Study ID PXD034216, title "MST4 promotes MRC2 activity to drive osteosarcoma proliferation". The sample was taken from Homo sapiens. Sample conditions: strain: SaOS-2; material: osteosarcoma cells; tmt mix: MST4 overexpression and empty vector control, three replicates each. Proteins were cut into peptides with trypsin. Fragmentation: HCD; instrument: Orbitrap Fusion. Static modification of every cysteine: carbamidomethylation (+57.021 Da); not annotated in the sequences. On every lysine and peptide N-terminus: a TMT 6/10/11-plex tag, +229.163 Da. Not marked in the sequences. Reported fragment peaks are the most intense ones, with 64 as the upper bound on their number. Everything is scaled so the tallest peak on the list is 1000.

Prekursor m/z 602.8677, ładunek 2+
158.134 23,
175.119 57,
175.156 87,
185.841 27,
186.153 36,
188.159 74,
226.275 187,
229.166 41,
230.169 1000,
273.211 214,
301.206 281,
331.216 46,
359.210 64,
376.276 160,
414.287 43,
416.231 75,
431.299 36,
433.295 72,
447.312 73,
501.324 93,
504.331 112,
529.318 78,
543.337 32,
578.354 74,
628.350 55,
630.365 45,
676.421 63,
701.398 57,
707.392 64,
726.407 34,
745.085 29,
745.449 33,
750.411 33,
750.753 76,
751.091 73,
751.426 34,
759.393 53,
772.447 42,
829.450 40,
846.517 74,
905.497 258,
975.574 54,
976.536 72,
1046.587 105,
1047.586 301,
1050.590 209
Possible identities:
- EGLTAAGK (99%)
Mods: only the fixed ones
Calculated monoisotopic mass: 1203.7229 Da
Error: -1.7 ppm
Share of listed intensity explained: 42%
Taxon: Homo sapiens
Observed mass: 1203.721 Da
Stretches of unproven order: none
Peaks accounted for: 230.169 (intact tag), 331.216 (a1), 359.210 (b1), 376.276 (y1), 416.231 (b2), 433.295 (y2), 501.324 (a3), 504.331 (y3), 529.318 (b3), 630.365 (b4), 676.421 (y5), 701.398 (b5), 772.447 (b6), 829.450 (b7), 846.517 (y7)